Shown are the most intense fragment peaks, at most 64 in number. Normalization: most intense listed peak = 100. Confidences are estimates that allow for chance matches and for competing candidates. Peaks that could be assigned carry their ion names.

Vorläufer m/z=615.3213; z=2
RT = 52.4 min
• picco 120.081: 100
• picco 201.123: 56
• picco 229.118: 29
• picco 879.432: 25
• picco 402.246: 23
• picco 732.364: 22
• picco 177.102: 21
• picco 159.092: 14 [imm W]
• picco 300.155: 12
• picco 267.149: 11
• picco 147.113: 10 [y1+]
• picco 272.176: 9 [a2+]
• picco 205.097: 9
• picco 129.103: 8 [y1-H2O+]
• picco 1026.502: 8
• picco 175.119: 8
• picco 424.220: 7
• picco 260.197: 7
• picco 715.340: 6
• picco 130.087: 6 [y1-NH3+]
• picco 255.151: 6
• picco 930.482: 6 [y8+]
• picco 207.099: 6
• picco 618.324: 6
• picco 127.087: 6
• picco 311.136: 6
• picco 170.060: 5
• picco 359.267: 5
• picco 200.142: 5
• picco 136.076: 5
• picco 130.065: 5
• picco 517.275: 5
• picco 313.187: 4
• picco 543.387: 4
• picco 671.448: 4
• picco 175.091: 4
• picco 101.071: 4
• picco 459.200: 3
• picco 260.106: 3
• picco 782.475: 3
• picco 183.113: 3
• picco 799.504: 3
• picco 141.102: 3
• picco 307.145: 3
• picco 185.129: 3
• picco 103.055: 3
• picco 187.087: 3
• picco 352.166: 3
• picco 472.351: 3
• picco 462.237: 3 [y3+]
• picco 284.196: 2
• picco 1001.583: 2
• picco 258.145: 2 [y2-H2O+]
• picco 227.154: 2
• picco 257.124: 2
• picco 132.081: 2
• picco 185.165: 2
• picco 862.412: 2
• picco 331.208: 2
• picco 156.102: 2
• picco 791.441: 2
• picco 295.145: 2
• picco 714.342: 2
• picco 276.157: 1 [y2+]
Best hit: WLSNGPLWEK 0.90
Elemental formula: C59H84N14O15; Precursor mass error: +3.2 ppm; Share of listed intensity explained: 11%; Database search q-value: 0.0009; Source protein: M16 family peptidase (TPE_0403, S6A7Y6); Position in protein: 843-852; Stretches of unproven order: W1-L2, S3-L7
Probably mixed in: GFFFNTDAGVR (2+, m/z 615.80): 175.119 y1+; 205.097 b2+; 331.208 y3+; 352.166 b3+; 402.246 y4+; 517.275 y5+; 618.324 y6+; 732.364 y7+; 879.432 y8+; 1026.502 y9+

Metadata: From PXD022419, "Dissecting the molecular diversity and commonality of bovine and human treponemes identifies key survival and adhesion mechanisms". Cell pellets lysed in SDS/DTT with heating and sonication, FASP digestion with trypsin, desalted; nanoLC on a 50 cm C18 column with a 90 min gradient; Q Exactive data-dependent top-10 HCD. Recorded for this sample: organism: Treponema pedis; material: cell pellet. The protease used was trypsin. MS/MS acquired on Q Exactive.